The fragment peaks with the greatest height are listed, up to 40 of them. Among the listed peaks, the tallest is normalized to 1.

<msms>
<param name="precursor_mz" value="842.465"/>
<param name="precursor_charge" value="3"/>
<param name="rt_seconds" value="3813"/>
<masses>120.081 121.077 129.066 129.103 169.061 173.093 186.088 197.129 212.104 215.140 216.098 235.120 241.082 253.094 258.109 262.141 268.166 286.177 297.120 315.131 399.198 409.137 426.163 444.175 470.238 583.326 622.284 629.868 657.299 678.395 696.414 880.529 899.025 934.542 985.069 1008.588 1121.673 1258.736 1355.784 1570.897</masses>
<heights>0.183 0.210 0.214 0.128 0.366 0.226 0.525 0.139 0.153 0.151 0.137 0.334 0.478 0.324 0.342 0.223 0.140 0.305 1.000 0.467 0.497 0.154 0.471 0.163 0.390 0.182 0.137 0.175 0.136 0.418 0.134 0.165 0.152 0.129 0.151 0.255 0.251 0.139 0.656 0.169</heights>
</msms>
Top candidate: EGQELTALLNTPHIQALLLAHDK, 0.99
Mods: none
Cleavages seen: 15 of 22
Source protein: Protein PALS1 (PALS1, Q8N3R9)
Position in protein: 204-226
Explained peaks: 262.14: y2, 399.20: y3, 470.24: y4, 583.33: y5, 696.41: y6, 880.53: y8, 1008.59: y9, 1121.67: y10, 1258.74: y11, 629.87: y11²⁺, 1355.78: y12, 678.40: y12²⁺, 899.03: y16²⁺, 934.54: y17²⁺, 985.07: y18²⁺, 315.13: b3, 444.18: b4, 129.10: y1-H2O, 169.06: b2-H2O, 297.12: b3-H2O, 426.16: b4-H2O, 173.09: int. TA, 186.09: int. GQ, 197.13: int. LT-H2O, 215.14: int. LT, 216.10: int. NT, 235.12: int. PH, 253.09: int. HD, 258.11: int. QE, 268.17: int. LTA-H2O, 286.18: int. LTA

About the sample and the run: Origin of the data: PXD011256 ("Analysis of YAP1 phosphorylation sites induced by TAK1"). Sampled organism(s): Homo sapiens. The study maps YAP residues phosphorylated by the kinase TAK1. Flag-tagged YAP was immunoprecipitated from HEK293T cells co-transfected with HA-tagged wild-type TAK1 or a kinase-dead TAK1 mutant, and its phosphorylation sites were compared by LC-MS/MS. Sample conditions: strain: HEK293T; material: cells; genotype: Flag-YAP with HA-TAK1 overexpression; extract: anti-Flag immunoprecipitate (YAP). The proteins had been digested by trypsin. The instrument in this experiment was LTQ Orbitrap Elite; ions were fragmented by HCD.